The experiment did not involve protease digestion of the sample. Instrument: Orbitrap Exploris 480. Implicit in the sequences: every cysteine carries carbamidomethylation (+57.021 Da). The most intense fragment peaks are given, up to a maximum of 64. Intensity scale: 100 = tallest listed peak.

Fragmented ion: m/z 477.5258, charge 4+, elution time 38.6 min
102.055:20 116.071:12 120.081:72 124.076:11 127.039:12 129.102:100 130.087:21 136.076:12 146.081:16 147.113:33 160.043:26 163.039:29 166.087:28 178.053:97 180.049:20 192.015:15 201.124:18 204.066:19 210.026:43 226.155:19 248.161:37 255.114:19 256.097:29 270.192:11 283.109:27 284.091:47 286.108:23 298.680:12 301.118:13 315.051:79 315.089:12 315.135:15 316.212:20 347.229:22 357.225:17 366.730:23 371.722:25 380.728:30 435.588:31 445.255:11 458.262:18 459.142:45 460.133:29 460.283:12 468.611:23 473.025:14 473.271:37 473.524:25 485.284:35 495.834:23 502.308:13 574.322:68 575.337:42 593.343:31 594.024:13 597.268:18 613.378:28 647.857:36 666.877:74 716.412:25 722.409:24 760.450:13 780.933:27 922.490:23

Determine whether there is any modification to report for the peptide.
Modifications to report: none.

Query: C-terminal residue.
Lysine, written K.

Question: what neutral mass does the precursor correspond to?
Neutral mass = 4 × (m/z − 1.00728) = 1906.074 Da.

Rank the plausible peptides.
RLSQKFPKAEFVEVTK
P(correct): 0.99

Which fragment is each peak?
129.102 → y1-H2O
666.877 → b11²⁺
120.081 → immonium F
574.322 → y10²⁺
575.337 → y5
248.161 → y2
473.271 → p-NH3⁴⁺
647.857 → y11²⁺
485.284 → b4
147.113 → y1
593.343 → b10²⁺
380.728 → b6²⁺
613.378 → b5
780.933 → b13²⁺
371.722 → b6-H2O²⁺
716.412 → b12²⁺
473.524 → p-NH3⁴⁺ 13C
722.409 → y6
922.490 → y8
347.229 → y3
130.087 → y1-NH3
102.055 → immonium E
226.155 → int(PK)
458.262 → y4-H2O
201.124 → int(LS)
357.225 → b3
473.025 → p-H2O⁴⁺
760.450 → b6
116.071 → y2-NH3²⁺
298.680 → b5-NH3²⁺
270.192 → b2